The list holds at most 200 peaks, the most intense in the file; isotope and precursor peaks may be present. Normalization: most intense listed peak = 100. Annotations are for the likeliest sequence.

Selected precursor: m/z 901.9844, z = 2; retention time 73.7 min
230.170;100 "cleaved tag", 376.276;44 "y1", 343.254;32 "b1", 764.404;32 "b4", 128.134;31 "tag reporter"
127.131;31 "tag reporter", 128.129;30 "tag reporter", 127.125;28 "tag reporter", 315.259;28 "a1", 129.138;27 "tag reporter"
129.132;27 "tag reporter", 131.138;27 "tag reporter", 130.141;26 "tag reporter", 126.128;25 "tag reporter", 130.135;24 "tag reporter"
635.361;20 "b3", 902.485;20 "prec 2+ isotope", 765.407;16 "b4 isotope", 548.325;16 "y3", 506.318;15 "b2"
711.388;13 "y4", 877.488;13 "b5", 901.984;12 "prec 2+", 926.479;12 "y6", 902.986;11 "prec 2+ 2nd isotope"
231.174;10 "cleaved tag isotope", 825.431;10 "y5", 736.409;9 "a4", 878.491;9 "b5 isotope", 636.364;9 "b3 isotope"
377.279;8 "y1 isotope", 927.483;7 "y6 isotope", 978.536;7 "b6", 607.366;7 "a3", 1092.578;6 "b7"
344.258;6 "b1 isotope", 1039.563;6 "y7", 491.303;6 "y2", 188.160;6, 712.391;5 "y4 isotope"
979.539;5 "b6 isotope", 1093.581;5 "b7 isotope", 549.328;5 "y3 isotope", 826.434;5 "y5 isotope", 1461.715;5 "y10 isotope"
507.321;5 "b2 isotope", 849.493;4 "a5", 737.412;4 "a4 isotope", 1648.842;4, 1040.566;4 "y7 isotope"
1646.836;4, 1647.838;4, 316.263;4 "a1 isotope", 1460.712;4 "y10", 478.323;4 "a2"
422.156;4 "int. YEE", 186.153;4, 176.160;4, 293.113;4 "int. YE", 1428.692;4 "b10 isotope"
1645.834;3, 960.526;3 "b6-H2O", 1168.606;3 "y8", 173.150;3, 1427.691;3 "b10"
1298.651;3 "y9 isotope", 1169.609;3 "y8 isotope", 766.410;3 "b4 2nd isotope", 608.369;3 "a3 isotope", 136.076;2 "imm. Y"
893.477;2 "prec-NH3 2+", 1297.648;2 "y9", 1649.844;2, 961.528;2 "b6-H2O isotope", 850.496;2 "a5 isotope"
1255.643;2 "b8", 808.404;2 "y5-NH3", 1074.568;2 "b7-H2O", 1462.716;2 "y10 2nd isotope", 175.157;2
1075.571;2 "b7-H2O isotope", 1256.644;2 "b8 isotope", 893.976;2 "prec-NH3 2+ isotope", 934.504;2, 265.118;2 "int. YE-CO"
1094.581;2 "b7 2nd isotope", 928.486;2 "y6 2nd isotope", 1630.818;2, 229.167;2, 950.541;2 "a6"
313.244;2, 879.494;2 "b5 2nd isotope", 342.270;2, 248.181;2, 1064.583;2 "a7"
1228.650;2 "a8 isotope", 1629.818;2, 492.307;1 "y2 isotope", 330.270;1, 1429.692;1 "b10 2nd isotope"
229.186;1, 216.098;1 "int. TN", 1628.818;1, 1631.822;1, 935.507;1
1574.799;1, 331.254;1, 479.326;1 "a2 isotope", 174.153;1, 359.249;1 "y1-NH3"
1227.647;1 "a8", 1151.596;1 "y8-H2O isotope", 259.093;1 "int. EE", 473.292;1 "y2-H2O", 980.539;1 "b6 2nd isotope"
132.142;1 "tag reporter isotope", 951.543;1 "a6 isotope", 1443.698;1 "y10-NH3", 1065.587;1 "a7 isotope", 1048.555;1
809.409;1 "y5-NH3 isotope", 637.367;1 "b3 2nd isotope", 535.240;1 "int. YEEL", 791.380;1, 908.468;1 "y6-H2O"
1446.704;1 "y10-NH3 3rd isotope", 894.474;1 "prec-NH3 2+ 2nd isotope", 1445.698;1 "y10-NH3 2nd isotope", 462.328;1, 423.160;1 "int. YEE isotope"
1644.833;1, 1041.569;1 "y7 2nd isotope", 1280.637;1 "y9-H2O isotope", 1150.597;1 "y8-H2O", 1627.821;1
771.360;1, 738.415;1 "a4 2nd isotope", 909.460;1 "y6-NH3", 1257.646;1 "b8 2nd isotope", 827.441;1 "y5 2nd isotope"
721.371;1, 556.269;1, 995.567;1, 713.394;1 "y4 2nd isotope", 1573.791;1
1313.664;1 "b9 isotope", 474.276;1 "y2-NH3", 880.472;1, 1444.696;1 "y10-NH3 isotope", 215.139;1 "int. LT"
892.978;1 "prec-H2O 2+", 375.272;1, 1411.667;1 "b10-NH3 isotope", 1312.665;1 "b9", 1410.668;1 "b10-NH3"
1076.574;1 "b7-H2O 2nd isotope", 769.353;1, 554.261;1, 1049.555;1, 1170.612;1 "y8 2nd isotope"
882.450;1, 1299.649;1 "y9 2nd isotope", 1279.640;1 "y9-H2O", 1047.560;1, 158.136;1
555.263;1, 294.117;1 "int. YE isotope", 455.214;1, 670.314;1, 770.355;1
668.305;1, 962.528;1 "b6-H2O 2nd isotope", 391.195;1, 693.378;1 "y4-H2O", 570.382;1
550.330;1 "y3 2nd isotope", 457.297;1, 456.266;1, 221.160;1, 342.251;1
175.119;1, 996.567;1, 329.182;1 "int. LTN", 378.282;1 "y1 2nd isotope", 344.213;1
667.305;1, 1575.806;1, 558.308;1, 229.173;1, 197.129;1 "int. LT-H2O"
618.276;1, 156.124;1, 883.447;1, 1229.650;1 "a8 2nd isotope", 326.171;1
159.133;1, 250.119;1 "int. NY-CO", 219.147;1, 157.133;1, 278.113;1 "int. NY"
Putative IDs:
- (tmt)-IYEELTNYGDK(tmt) (confidence 0.99)
Elemental formula: C76[13C]8H129N15[15N]2O26 | Calculated monoisotopic mass: 1801.9504 Da | Precursor mass error: +2.1 ppm | Intensity explained: 92% | Backbone bonds with an ion: 10 of 10 | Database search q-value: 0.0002 | Order not fixed by the main ion series: none

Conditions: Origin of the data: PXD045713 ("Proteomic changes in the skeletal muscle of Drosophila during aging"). The biological source of the sample is Drosophila melanogaster. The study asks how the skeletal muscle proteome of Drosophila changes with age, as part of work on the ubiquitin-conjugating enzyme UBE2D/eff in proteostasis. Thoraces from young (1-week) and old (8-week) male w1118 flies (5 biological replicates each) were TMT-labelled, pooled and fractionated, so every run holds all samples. Recorded for this sample: run type: fraction series; strain: w1118; material: thorax (skeletal muscle), male; mixed conditions: age 1 week and 8 weeks; fraction: 15. Proteolysis was carried out with trypsin. Fragmentation by HCD; spectra measured on Orbitrap Fusion.